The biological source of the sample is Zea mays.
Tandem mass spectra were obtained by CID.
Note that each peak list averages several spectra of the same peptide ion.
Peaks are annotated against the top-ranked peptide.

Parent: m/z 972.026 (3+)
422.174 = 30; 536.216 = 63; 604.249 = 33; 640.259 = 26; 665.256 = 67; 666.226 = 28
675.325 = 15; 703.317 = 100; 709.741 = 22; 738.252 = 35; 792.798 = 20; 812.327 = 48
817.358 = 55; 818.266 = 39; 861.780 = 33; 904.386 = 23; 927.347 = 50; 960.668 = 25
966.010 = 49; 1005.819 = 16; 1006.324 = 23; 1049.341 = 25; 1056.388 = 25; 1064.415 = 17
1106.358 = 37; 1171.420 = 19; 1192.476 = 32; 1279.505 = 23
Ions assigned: 422.174 [y3] | 536.216 [y4] | 604.249 [b6] | 665.256 [y5] | 666.226 [y10++] | 675.325 [a7] | 703.317 [b7] | 709.741 [y11++] | 738.252 [y12++] | 812.327 [y6] | 817.358 [b8] | 818.266 [y13++] | 861.780 [y14++] | 904.386 [b9] | 927.347 [y7] | 966.010 [precursor-H2O+++] | 1005.819 [y16++] | 1006.324 [y16++ iso1] | 1049.341 [y17++] | 1056.388 [y8] | 1064.415 [b10] | 1106.358 [y18++] | 1171.420 [y9] | 1192.476 [b11] | 1279.505 [b12]
Interpretation: VGVGC[+57.0215]MVNSC[+57.0215]QSC[+57.0215]GSC[+57.0215]DEDFENSC[+57.0215]R
P(correct): 99%
Mods: carbamidomethylation on C5, carbamidomethylation on C10, carbamidomethylation on C13, carbamidomethylation on C16 and carbamidomethylation on C24; Share of listed intensity explained: 93%; Bonds covered: 17 of 24; Order not fixed by the main ion series: V1-M6, S23-R25